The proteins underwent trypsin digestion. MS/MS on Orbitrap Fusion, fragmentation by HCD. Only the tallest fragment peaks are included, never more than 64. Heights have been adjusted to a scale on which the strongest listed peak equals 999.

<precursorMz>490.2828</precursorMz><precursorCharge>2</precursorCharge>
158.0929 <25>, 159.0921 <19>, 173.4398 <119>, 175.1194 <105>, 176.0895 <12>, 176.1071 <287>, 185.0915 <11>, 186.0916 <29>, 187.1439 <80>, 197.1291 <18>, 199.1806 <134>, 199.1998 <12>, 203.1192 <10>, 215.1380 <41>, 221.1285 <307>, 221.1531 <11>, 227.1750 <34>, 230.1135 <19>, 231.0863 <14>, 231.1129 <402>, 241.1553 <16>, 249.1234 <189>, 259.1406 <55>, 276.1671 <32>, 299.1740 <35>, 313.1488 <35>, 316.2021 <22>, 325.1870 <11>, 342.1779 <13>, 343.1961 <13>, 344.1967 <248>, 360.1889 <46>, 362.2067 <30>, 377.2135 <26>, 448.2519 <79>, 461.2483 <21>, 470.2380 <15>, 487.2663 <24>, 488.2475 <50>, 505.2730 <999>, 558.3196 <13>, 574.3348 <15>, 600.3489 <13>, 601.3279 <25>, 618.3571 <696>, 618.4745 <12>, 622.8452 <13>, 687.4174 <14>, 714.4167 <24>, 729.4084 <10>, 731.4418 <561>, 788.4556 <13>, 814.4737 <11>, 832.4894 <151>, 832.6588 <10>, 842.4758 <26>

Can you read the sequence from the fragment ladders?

A precursor at m/z 490.2828 with charge 2+ means a neutral mass of 978.551 Da.

y ladder, read from the C-terminal end, beginning with water plus a proton (19.018):
y1 175.1194: +156.1016 = R
y2 276.1671: +101.0477 = T
y3 377.2135: +101.0464 = T
y4 448.2519: +71.0384 = A
y5 505.2730: +57.0211 = G
y6 618.3571: +113.0841 = L/I
y7 731.4418: +113.0847 = L/I
y8 832.4894: +101.0476 = T
Delta mass, final y ion to intact peptide (MH+): 147.07 = F

b ions read from the N-terminal end; the starting point is a proton (1.007):
b2 249.1234: +248.1161 = possibly F + T
b3 362.2067: +113.0833 = L/I

matched_peptide = FTLIGATTR; calculated_mass = 978.550 Da. These steps cannot tell L from I.

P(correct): 99%
Assigned peaks: 158.09 = y(1)-NH3; 175.12 = y(1); 187.14 = int. TL-CO; 197.13 = int. TL-H2O; 199.18 = int. LI-CO; 215.14 = int. TL; 221.13 = a(2); 227.18 = int. LI; 230.11 = int. GAT; 231.11 = b(2)-H2O; 249.12 = b(2); 259.14 = y(2)-NH3; 276.17 = y(2); 343.20 = int. IGAT; 344.20 = b(3)-H2O; 360.19 = y(3)-NH3; 362.21 = b(3); 377.21 = y(3); 448.25 = y(4); 487.27 = y(5)-H2O; 488.25 = y(5)-NH3; 505.27 = y(5); 600.35 = y(6)-H2O; 601.33 = y(6)-NH3; 618.36 = y(6); 714.42 = y(7)-NH3; 731.44 = y(7); 814.47 = y(8)-H2O; 832.49 = y(8)